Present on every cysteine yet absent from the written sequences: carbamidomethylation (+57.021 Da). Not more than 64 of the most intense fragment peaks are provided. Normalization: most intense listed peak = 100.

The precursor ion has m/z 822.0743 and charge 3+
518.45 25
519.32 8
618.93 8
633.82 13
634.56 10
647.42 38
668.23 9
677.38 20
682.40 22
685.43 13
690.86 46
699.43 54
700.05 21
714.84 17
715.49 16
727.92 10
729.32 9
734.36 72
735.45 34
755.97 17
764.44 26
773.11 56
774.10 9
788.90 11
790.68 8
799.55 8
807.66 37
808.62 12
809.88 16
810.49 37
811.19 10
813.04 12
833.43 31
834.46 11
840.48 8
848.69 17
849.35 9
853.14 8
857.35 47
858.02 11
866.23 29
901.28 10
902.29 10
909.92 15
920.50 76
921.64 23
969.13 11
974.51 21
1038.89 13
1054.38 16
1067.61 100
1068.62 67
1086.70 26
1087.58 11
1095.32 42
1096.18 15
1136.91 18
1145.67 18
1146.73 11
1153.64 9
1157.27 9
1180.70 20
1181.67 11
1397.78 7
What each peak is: 518.45 -> y4, 647.42 -> y5, 734.36 -> y6, 833.43 -> y7, 920.50 -> y8, 1067.61 -> y9, 1180.70 -> y10, 729.32 -> b7, 1397.78 -> b13, 699.43 -> b13^2, 773.11 -> b14^2, 866.23 -> b16^2, 1095.32 -> b20^2, 1145.67 -> b21^2, 840.48 -> b8-NH3, 633.82 -> b12-H2O^2, 807.66 -> b15-H2O^2, 519.32 -> y4 iso1, 735.45 -> y6 iso1, 834.46 -> y7 iso1, 921.64 -> y8 iso1, 1068.62 -> y9 iso1, 1181.67 -> y10 iso1
Interpretation: SKQNAAEQNANQIFSVSEEITR [0.99]
PTMs: none
Elemental formula: C102H166N32O39
Theoretical neutral mass: 2463.1990 Da
Precursor mass error: +0.8 ppm
Share of listed intensity explained: 55%
Neutral mass: 2463.201 Da
Order not shown by the fragments: S1-E7, Q8-Q12, E19-I20

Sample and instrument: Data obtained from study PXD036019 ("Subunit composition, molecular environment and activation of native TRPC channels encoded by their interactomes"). The study's record names Mus musculus and Rattus norvegicus. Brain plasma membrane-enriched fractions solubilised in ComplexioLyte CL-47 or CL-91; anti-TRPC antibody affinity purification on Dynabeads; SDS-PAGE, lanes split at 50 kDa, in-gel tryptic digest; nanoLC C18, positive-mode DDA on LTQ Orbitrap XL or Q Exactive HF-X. Sample details: material: brain plasma membrane-enriched fraction; genotype: wild type; extract: solubilised in ComplexioLyte CL-47. Proteins were cut into peptides with trypsin. Expect fragment mass errors of up to 0.5 m/z.